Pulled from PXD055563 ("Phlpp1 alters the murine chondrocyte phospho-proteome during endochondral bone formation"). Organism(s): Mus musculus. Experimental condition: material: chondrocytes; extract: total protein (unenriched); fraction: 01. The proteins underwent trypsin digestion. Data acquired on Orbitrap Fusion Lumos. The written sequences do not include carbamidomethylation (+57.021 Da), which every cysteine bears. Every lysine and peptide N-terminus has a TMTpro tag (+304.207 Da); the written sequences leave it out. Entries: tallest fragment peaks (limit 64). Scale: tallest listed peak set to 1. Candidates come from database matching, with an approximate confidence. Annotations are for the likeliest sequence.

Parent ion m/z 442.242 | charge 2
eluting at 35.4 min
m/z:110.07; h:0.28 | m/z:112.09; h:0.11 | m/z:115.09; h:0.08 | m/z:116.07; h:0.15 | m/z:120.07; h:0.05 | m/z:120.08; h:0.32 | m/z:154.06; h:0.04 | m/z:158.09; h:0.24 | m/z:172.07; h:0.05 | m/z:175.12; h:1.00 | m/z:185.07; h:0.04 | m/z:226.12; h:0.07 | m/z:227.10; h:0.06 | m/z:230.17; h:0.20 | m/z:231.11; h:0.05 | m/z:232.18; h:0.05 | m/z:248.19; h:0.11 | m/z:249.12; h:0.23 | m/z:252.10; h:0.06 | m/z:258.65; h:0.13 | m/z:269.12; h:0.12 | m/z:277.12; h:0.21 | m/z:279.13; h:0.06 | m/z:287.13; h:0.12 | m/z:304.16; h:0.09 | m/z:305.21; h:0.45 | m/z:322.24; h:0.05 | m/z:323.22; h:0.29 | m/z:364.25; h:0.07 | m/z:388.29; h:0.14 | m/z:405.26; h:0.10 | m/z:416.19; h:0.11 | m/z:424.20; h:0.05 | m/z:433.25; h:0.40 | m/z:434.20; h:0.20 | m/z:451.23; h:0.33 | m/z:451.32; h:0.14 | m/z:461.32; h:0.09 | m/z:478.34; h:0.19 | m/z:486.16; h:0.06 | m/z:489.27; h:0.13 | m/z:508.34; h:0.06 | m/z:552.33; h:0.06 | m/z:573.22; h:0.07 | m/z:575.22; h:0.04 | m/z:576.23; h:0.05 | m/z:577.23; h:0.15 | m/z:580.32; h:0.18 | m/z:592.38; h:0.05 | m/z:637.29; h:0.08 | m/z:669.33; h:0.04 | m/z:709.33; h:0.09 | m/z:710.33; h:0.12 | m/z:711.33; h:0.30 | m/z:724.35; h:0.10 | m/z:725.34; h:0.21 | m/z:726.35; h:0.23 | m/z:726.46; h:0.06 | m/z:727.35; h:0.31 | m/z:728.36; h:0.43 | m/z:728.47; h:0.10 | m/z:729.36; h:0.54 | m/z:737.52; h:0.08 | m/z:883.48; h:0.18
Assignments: none made
Best match: unidentified